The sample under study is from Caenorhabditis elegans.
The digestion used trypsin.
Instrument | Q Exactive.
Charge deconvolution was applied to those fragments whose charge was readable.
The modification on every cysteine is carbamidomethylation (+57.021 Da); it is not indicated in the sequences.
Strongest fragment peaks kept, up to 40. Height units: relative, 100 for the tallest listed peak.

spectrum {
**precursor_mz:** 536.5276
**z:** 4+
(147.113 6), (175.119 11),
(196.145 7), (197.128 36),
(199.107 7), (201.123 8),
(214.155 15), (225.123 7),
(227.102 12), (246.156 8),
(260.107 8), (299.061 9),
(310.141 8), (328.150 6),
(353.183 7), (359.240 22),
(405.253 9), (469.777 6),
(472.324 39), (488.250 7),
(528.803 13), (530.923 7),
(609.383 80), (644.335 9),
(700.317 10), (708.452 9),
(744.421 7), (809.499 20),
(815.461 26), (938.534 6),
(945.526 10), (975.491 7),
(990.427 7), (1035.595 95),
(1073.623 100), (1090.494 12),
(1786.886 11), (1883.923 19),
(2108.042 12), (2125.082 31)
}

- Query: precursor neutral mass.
  2142.081 Da; that is (m/z − 1.00728) times 4.

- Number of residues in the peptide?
  Number of residues: 18.

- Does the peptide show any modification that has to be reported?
  No, none to report.

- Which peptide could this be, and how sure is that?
  QIQEHEQNTPETVHLIAR, 99%

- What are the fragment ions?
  {"y1": 175.119, "y2": 246.156, "y3": 359.240, "y4": 472.324, "y5": 609.383, "y6": 708.452, "y7": 809.499, "y7²⁺": 405.253, "y8": 938.534, "y8²⁺": 469.777, "y9": 1035.595, "y16-H2O": 1883.923, "b2-NH3": 225.123, "b3-NH3": 353.183, "b8-NH3": 990.427, "b9-H2O": 1090.494, "a2": 214.155, "int TP": 199.107, "int TV": 201.123, "int PE": 227.102, "int TPE-H2O": 310.141, "int TPE": 328.150}

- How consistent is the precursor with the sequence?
  The calculated m/z is 536.5277, so the error is -0.2 ppm.

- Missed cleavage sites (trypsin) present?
  Missed sites: 0.

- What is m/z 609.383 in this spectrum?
  The ion observed at m/z 609.383 is y5. It represents the last 5 residues (HLIAR), charge 1+.

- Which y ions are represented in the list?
  y1, y2, y3, y4, y5, y6, y7, y8 and y9.